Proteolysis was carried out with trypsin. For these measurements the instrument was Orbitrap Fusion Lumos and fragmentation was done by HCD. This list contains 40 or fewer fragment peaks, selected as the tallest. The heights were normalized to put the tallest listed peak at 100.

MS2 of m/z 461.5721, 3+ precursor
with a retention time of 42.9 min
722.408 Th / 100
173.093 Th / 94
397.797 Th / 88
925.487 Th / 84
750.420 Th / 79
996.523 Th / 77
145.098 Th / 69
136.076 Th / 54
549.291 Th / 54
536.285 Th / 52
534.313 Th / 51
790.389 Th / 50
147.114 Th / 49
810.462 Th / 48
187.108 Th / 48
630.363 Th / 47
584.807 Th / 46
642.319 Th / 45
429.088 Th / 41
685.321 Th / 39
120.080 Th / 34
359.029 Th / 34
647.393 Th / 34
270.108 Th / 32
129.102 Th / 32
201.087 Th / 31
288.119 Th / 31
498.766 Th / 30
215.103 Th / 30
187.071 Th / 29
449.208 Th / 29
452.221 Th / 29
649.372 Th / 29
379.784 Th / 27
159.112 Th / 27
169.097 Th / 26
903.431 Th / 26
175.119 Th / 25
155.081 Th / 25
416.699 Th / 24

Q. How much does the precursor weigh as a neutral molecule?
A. Neutral mass: 1381.694 Da; formula: (m/z − 1.00728) × 3.

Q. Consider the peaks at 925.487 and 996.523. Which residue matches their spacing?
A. Observed difference: 71.036. Matching residue: alanine (A). Residue mass: 71.037.

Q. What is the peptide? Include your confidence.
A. VDATADYIC[+57.0215]KVK
Probability: 99%

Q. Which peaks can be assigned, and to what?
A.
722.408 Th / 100 ?
173.093 Th / 94 ?
397.797 Th / 88 ?
925.487 Th / 84 y7
750.420 Th / 79 ?
996.523 Th / 77 y8
145.098 Th / 69 ?
136.076 Th / 54 imm Y
549.291 Th / 54 y9^2
536.285 Th / 52 ?
534.313 Th / 51 y4
790.389 Th / 50 ?
147.114 Th / 49 y1
810.462 Th / 48 y6
187.108 Th / 48 a2
630.363 Th / 47 y5-17
584.807 Th / 46 y10^2
642.319 Th / 45 y11^2
429.088 Th / 41 ?
685.321 Th / 39 ?
120.080 Th / 34 ?
359.029 Th / 34 ?
647.393 Th / 34 y5
270.108 Th / 32 DAT-18 internal
129.102 Th / 32 y1-18
201.087 Th / 31 ?
288.119 Th / 31 DAT internal
498.766 Th / 30 y8^2
215.103 Th / 30 b2
187.071 Th / 29 ?
449.208 Th / 29 ?
452.221 Th / 29 ?
649.372 Th / 29 ?
379.784 Th / 27 ?
159.112 Th / 27 ?
169.097 Th / 26 ?
903.431 Th / 26 ?
175.119 Th / 25 ?
155.081 Th / 25 ?
416.699 Th / 24 ?

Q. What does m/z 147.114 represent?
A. The ion y1 gives the peak at m/z 147.114; it corresponds to the last residue (K), charge 1+.

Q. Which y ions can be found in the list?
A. y1, y4, y5, y6, y7, y8, y9, y10 and y11.